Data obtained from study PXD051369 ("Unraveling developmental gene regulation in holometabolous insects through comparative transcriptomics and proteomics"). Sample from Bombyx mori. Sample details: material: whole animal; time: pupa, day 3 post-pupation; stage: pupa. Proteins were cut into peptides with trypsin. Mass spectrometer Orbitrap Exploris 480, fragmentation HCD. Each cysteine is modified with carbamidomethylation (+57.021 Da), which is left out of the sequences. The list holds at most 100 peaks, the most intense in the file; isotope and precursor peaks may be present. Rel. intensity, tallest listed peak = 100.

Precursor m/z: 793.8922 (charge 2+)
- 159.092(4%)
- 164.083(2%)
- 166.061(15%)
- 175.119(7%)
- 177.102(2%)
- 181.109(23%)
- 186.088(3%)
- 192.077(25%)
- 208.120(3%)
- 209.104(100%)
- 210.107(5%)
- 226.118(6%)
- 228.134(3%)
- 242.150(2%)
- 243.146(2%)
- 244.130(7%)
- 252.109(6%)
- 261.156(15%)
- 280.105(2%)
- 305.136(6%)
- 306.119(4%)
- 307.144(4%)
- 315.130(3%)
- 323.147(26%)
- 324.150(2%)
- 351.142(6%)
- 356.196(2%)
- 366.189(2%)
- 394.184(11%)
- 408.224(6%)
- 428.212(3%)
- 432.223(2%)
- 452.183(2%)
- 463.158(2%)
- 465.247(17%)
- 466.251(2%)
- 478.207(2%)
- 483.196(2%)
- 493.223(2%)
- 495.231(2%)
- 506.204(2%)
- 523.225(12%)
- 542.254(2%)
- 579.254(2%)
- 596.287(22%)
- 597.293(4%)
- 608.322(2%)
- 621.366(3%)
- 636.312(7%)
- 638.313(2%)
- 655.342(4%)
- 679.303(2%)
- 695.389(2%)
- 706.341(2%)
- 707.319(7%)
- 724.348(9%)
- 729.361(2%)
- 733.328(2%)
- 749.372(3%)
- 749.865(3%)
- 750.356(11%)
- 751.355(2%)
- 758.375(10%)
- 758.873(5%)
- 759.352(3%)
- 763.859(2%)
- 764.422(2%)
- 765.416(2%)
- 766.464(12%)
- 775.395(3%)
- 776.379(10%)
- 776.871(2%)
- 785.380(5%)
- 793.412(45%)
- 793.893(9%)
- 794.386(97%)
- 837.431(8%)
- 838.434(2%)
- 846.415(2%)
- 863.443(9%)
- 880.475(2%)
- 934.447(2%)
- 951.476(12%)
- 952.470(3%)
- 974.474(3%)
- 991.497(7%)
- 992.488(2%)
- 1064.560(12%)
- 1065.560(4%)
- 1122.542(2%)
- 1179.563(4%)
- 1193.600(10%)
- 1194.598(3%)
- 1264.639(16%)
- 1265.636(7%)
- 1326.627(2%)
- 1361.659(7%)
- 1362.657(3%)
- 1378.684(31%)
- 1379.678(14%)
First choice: AHNAELNLQMGFNK (very high, 99%)
Precursor mass error: +1.7 ppm
Backbone bonds with an ion: 12 of 13
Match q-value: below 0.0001
From protein: Calponin-homology (CH) domain-containing protein (101738621, A0A8R2AJ40)
Protein positions: 140-153
Protein's organism: Bombyx mori
Precursor neutral mass: 1585.770 Da
Peaks accounted for: 261.156 is y2 +NK; 408.224 is y3 +F; 465.247 is y4 +G; 596.287 is y5 +M; 724.348 is y6 +Q; 837.431 is y7 +L; 951.476 is y8 +N; 1064.560 is y9 +L; 1193.600 is y10 +E; 1264.639 is y11 +A; 1378.684 is y12 +N; 758.375 is y13++ +H; 209.104 is b2 +AH; 323.147 is b3 +N; 394.184 is b4 +A; 523.225 is b5 +E; 636.312 is b6 +L; 750.356 is b7 +N; 863.443 is b8 +L; 432.223 is b8++; 991.497 is b9 +Q; 1122.542 is b10 +M; 1179.563 is b11 +G; 1326.627 is b12 +F; 243.146 is y2-H2O; 244.130 is y2-NH3; 707.319 is y6-NH3; 934.447 is y8-NH3; 1361.659 is y12-NH3; 749.372 is y13-H2O++; 749.865 is y13-NH3++; 305.136 is b3-H2O; 306.119 is b3-NH3; 506.204 is b5-NH3; 733.328 is b7-NH3; 846.415 is b8-NH3; 974.474 is b9-NH3; 181.109 is a2; 366.189 is a4; 495.231 is a5; 785.380 is parent-NH3++; 793.893 is parent++; 186.088 is internal-NA; 228.134 is internal-LN; 242.150 is internal-LQ; 252.109 is internal-HN; 315.130 is internal-NAE; 356.196 is internal-NLQ; 428.212 is internal-NAEL; 210.107 is b2 M+1; 324.150 is b3 M+1; 466.251 is y4 M+1; 597.293 is y5 M+1; 751.355 is b7 M+1; 758.873 is y13++ M+1; 838.434 is y7 M+1; 1065.560 is y9 M+1; 1194.598 is y10 M+1; 1265.636 is y11 M+1; 1362.657 is y12-NH3 M+1; 1379.678 is y12 M+1